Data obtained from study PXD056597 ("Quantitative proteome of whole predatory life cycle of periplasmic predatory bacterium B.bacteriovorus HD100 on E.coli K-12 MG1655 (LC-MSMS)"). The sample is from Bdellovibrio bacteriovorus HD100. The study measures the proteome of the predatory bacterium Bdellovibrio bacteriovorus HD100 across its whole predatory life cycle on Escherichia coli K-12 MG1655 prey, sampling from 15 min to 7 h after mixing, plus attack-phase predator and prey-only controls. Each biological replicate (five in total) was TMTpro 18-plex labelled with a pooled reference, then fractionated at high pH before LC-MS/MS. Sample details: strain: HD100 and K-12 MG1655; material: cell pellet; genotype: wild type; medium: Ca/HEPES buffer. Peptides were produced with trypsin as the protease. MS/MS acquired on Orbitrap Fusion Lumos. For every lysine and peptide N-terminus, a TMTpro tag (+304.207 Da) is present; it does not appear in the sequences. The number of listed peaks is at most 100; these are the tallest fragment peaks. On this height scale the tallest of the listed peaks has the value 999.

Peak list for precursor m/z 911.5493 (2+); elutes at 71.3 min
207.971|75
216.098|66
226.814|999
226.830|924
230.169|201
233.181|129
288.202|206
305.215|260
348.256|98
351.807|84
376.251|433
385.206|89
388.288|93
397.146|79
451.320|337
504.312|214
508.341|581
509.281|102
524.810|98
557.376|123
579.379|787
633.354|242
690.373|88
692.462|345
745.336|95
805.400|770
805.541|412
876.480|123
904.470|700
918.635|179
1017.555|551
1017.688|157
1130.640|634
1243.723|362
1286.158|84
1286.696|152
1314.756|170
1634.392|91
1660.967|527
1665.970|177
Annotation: cleaved tag at 305.22; a1 at 348.26; b1 at 376.25; internal-GDVI at 385.21; y1 at 451.32; b2 at 504.31; y2 at 508.34; y3 at 579.38; b3 at 633.35; b4 at 690.37; y4 at 692.46; b5 at 805.40; y5 at 805.54; a6 at 876.48; b6 at 904.47; y6 at 918.64; b7 at 1017.56; y7 at 1017.69; b8 at 1130.64; b9 at 1243.72; b10 at 1314.76
Proposed sequence: AQEGDVILIAGK (prob. 99%)
Modified residues: only the fixed ones
Elemental formula: C69[13C]14H142N16[15N]4O24
Theoretical neutral mass: 1821.0857 Da
Bonds covered: 11 of 11
Precursor neutral mass: 1821.084 Da
Order not shown by the fragments: none